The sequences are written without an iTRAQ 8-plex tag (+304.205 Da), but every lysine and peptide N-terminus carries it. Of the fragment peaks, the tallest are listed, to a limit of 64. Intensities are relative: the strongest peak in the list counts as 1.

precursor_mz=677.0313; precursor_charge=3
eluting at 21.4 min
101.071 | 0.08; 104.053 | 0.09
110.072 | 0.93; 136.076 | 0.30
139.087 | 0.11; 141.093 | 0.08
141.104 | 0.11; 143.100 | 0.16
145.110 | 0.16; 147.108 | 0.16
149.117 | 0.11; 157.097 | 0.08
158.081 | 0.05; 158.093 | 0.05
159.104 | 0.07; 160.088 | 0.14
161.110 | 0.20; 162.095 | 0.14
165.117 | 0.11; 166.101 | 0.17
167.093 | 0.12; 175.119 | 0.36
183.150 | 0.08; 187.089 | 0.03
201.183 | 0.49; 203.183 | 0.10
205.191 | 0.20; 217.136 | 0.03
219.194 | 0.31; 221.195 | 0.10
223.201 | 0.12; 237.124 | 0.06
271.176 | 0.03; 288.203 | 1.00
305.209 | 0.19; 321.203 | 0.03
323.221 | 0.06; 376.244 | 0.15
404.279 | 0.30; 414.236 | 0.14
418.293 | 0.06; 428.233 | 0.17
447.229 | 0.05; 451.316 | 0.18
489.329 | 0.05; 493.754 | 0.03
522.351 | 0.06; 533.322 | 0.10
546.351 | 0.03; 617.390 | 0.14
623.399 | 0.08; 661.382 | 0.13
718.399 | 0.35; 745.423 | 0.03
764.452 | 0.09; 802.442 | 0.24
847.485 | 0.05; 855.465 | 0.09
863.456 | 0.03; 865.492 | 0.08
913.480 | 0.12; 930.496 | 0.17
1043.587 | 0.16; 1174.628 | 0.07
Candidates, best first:
- VEQGHMIQGGSVVDLR, very strong
Mods: only the fixed ones; Elemental formula: C79[13C]7H145N26[15N]O27S; Theoretical neutral mass: 2028.0729 Da; Backbone bonds with an ion: 11 of 15; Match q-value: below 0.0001; From protein: Bassoon presynaptic cytomatrix protein (BSN, A0A3Q1ESJ5); Residues whose order the peaks leave open: G10-D14
Interpreted peaks: 288.203 y2, 110.072 immonium H, 175.119 y1, 718.399 b4, 404.279 b1, 802.442 y8, 428.233 b5 2+, 930.496 y9, 1043.587 y10, 661.382 b3, 913.480 y9-NH3, 533.322 b2, 855.465 b5, 104.053 immonium M, 101.071 immonium Q, 1174.628 y11, 158.093 y1-NH3, 271.176 y2-NH3, 745.423 y7, 493.754 b6 2+

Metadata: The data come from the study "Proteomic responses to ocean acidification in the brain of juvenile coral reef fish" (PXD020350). The material is from Acanthochromis polyacanthus. Conditions of this sample: material: whole brain; time: juvenile, 5 weeks old; extract: protein, tryptic peptides, SCX fractionated; mixed channels: control and elevated CO2 (short-term, long-term, inter-generational) for sensitive and tolerant parental phenotypes. The proteins underwent trypsin digestion. Analysis was carried out on Q Exactive HF.